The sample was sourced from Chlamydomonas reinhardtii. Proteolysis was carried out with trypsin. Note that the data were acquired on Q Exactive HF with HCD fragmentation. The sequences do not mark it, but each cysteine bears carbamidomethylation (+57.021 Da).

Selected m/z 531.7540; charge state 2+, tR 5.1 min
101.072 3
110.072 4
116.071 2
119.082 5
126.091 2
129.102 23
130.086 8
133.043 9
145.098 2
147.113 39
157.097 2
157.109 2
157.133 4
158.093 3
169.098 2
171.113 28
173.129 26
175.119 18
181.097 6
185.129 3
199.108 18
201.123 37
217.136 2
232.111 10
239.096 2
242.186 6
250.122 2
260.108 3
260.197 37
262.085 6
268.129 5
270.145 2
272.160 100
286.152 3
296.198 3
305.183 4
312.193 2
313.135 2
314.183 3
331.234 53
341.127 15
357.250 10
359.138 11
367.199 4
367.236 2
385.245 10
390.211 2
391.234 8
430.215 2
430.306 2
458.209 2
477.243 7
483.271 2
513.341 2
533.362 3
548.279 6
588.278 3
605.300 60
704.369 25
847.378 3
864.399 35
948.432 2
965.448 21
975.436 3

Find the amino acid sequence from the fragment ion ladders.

Precursor record: m/z 531.7540 | charge 2+ | neutral mass 1061.493 Da.

Reading the y ions from the C-terminus, with water plus a proton (19.018) as the start:
y1 175.119: +156.101 = R
y3 390.211: +215.092 = a gap consistent with N + T, or Q + S
y4 477.243: +87.032 = S
y5 548.279: +71.036 = A
y6 605.300: +57.021 = G
y7 704.369: +99.069 = V
y8 864.399: +160.030 = C(+57.02)
y9 965.448: +101.049 = T
What is left from the last y ion to MH+: 97.05 = P

b ions, from the N-terminus, starting at a proton (1.007):
b2 199.108: +198.101 = a gap consistent with P + T
b3 359.138: +160.030 = C(+57.02)
b4 458.209: +99.071 = V

Reading, N- to C-terminus: PTCVGAS<gap 215.092>R (unresolved stretches are given as masses).

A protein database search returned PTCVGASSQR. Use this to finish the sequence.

Gap 215.092 -> SQ (215.091)
Total: 1061.492 Da calculated, 1061.493 Da from the precursor.

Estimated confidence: 99%
What each peak is: 605.300 y(6) | 864.399 y(8) | 171.113 a(2) | 704.369 y(7) | 965.448 y(9) | 199.108 b(2) | 175.119 y(1) | 341.127 b(3)-H2O | 359.138 b(3) | 133.043 imm. C(cam) | 477.243 y(4) | 181.097 b(2)-H2O | 548.279 y(5) | 158.093 y(1)-NH3 | 101.072 imm. Q | 588.278 y(6)-NH3 | 286.152 y(2)-NH3 | 847.378 y(8)-NH3 | 390.211 y(3) | 430.215 a(4) | 458.209 b(4) | 157.109 y(1)-H2O